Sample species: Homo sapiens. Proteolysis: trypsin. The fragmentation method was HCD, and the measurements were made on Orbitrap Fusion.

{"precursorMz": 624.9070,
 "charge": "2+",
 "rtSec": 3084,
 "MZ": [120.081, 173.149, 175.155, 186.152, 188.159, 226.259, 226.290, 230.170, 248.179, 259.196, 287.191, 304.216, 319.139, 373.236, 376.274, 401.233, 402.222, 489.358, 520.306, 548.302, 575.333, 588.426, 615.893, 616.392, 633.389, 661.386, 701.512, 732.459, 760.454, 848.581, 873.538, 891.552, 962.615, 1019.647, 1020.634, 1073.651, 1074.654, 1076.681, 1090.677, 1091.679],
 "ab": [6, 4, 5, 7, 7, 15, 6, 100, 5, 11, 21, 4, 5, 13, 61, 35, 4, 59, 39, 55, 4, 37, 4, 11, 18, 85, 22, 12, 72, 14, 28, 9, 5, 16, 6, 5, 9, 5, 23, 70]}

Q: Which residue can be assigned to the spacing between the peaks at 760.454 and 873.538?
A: Delta = 113.084; match: leucine or isoleucine (L/I) (residue mass 113.084).

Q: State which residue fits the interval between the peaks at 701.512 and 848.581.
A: The separation is 147.069, consistent with phenylalanine (F) at residue mass 147.068.

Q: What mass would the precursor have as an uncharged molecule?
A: 1247.799 Da, from (m/z − 1.00728) × 2.

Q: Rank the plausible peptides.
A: [TMT6plex]-GNFLVLK[TMT6plex]
Reliability: near certain

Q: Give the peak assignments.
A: y(1) 376.27, y(2) 489.36, y(3) 588.43, y(4) 701.51, y(5) 848.58, y(6) 962.62, b(1) 287.19, b(2) 401.23, b(3) 548.30, b(4) 661.39, b(5) 760.45, b(6) 873.54, a(1) 259.20, a(2) 373.24, a(3) 520.31, a(4) 633.39, a(5) 732.46, precursor-NH3(2+) 616.39, imm F 120.08, tag ion 230.17

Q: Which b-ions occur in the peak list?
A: b1, b2, b3, b4, b5 and b6.

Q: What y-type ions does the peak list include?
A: y1, y2, y3, y4, y5 and y6.